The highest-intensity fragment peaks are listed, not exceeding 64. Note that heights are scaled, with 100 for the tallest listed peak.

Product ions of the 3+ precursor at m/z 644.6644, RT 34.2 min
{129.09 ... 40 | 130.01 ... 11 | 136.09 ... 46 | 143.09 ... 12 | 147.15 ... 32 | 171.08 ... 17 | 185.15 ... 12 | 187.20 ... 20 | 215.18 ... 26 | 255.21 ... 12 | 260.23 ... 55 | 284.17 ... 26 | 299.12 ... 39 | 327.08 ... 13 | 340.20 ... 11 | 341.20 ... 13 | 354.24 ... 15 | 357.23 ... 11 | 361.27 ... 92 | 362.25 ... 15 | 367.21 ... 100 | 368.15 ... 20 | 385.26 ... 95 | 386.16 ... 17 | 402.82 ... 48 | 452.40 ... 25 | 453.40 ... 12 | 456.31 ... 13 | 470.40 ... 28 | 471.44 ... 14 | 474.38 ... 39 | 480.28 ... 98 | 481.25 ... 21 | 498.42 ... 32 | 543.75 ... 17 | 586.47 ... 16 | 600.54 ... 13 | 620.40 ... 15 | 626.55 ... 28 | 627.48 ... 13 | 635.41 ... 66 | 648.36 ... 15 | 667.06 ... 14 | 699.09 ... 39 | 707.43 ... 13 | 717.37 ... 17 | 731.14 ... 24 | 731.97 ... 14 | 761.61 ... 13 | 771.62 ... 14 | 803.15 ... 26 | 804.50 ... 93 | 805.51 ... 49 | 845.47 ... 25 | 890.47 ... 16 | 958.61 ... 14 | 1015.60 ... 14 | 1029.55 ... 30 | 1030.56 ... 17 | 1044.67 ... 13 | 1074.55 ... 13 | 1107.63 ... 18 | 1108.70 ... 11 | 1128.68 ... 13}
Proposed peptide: TRQESDQLAVPSATSVSR
Estimated confidence: near certain
Precursor error: +0.3 ppm; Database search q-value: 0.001; From protein: Proteophosphoglycan ppg4, related (TGME49_224540, S8F0G0); Measured neutral mass: 1930.971 Da
Peak annotations:
* 361.27 = y_3+
* 620.40 = y_6+
* 707.43 = y_7+
* 354.24 = y_7++
* 804.50 = y_8+
* 402.82 = y_8++
* 452.40 = y_9++
* 717.37 = b_6+
* 845.47 = b_7+
* 958.61 = b_8+
* 1029.55 = b_9+
* 1128.68 = b_10+
* 362.25 = y_3+ isotope
* 805.51 = y_8+ isotope
* 1030.56 = b_9+ isotope

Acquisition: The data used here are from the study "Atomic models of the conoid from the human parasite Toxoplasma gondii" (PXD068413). Sample source (organism): Toxoplasma gondii. Digestion of the proteins employed trypsin. The measurements were made on Orbitrap Eclipse. The fragment scans are low resolution (about ±0.5 m/z).